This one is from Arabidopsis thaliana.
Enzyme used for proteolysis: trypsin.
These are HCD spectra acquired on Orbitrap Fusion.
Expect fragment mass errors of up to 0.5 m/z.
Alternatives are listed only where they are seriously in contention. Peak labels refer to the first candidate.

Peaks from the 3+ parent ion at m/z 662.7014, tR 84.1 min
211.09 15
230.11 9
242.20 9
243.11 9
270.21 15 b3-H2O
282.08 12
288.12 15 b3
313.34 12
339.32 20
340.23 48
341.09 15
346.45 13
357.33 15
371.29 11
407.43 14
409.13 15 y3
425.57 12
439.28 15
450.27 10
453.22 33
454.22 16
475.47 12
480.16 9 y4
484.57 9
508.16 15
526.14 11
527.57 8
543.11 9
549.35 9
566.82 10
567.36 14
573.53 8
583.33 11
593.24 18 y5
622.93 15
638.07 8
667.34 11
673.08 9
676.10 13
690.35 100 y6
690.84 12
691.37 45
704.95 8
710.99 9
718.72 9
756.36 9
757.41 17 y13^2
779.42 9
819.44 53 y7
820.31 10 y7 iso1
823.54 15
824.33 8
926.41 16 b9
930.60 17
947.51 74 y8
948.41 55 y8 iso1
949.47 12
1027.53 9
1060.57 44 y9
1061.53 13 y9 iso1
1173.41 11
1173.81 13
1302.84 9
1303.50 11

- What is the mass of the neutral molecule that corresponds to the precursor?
  1985.082 Da, i.e. (m/z − 1.00728) × 3.

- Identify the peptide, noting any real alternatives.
  SVTSVPLELIQEPLASFR
Probability: 99%

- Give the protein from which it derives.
  E3 ubiquitin-protein ligase UPL2 (UPL2, Q8H0T4), residues 21 to 38; the same sequence is also encoded elsewhere (other genes: 4).

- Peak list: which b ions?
  b3 and b9.